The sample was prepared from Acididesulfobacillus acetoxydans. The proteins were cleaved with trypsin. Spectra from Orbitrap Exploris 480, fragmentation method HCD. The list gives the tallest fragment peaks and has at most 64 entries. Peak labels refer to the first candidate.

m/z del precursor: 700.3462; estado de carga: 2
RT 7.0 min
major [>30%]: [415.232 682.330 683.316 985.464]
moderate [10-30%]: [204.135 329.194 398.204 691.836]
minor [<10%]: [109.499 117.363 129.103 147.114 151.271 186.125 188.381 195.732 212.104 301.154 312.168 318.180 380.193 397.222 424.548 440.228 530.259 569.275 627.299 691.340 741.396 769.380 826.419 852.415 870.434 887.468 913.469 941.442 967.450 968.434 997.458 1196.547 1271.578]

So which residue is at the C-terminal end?
K (lysine).

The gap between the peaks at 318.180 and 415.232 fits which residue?
Peak-to-peak difference 97.052; matches proline (P), residue mass 97.053.

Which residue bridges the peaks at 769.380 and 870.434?
A residue mass of 101.048, that of threonine (T), matches the observed gap of 101.054.

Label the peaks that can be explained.
147.114 y1, 204.135 y2, 318.180 y3, 415.232 y4, 530.259 y5, 440.228 b4, 569.275 b5, 769.380 b7, 870.434 b8, 985.464 b9, 1196.547 b11, 627.299 b12 2+, 129.103 y1-H2O, 186.125 y2-H2O, 301.154 y3-NH3, 397.222 y4-H2O, 398.204 y4-NH3, 852.415 b8-H2O, 967.450 b9-H2O, 968.434 b9-NH3, 741.396 a7, 691.340 p-H2O 2+, 691.836 p-NH3 2+, 212.104 internal PN

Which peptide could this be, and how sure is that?
1. RGPEETVTDPNGK | confident, 99%

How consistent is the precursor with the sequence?
That is an error of +2.8 ppm, since the calculated m/z is 700.3442.

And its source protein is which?
Cytochrome d ubiquinol oxidase subunit 1 (DEACI_2855, A0A8S0WGT6), residues 441 to 453.

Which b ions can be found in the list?
b4, b5, b7, b8, b9, b11 and b12.

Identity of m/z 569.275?
The ion b5 accounts for m/z 569.275: the first 5 residues (RGPEE), charge 1+.